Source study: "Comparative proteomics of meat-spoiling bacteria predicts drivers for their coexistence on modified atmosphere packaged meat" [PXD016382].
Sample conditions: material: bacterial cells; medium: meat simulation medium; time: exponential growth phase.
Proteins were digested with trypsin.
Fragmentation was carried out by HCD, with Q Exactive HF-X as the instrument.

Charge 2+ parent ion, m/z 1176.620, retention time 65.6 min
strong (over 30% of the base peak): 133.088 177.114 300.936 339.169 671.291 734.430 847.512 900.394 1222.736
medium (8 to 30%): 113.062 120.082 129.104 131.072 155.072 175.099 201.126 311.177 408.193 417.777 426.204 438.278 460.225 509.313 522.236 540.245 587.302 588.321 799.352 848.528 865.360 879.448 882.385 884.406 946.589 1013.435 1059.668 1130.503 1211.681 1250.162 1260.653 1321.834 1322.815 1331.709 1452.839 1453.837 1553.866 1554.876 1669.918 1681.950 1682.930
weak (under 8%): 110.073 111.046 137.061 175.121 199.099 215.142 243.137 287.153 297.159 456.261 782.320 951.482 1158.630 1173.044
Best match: AN[Ammonia-loss]GLSNMQTMVYIVLPQAYKK - 70% or something else - 30%
Observed mass: 2351.225 Da
Peaks accounted for: [(129.104, "y1-H2O"), (201.126, "LS internal"), (297.159, "PQA internal"), (311.177, "a4"), (339.169, "b4"), (408.193, "b5-H2O"), (426.204, "b5"), (438.278, "y3"), (460.225, "QTMV internal"), (509.313, "y4"), (522.236, "b6-H2O"), (540.245, "b6"), (588.321, "PQAYK internal"), (671.291, "b7"), (734.430, "y6"), (782.320, "b8-NH3"), (799.352, "b8"), (847.512, "y7"), (882.385, "b9-H2O"), (900.394, "b9"), (946.589, "y8"), (1013.435, "b10-H2O"), (1059.668, "y9"), (1130.503, "b11"), (1222.736, "y10"), (1452.839, "y12"), (1453.837, "y12 13C"), (1553.866, "y13"), (1554.876, "y13 13C"), (1681.950, "y14")]